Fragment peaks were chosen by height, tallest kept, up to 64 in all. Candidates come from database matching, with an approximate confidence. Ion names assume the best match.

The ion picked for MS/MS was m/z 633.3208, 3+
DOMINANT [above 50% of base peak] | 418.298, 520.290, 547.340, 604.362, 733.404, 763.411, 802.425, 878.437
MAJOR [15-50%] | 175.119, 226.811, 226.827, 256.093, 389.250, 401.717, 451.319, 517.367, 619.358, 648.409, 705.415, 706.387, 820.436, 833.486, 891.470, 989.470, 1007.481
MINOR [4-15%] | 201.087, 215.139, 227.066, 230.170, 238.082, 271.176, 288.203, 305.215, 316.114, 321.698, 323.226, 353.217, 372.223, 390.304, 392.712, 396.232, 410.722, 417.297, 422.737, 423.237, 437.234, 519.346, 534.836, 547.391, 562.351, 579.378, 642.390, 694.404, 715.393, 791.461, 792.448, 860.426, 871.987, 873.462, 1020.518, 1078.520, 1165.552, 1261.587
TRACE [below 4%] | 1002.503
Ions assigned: 175.119 = y1, 201.087 = internal-AE, 215.139 = internal-TL, 271.176 = y2-17, 288.203 = y2, 305.215 = intact tag, 316.114 = internal-EGE, 372.223 = y3-17, 389.250 = y3, 390.304 = a1, 418.298 = b1, 519.346 = a2, 520.290 = y4, 547.340 = b2, 604.362 = b3, 619.358 = y5, 706.387 = y6, 715.393 = b4-18, 733.404 = b4, 763.411 = y7, 802.425 = b5-18, 820.436 = b5, 860.426 = y8-18, 873.462 = b6-18, 878.437 = y8, 891.470 = b6, 989.470 = y9-18, 1002.503 = b7-18, 1007.481 = y9, 1020.518 = b7, 1078.520 = y10, 1165.552 = y11, 1261.587 = b10-18
Interpretation: [TMTpro]-LEGESAEDGSVMTLR
Certainty: near certain, 99%
Other possibilities: none close
Modifications: a TMTpro tag on the N-terminus | Calculated mass: 1896.9423 Da | Mass error: -0.9 ppm | Share of listed intensity explained: 73% | Cleavages seen: 14 of 14 | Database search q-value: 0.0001 | Residues whose order the peaks leave open: none
Probably mixed in: [TMTpro]-LVMGQVSSPDQK[TMTpro], 3+, precursor 633.03. Ions: 451.319 = y1, 517.367 = b2, 579.378 = y2, 648.409 = b3, 694.404 = y3, 791.461 = y4, 833.486 = b5

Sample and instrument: Digestion was done with trypsin. Measured on Orbitrap Fusion Lumos.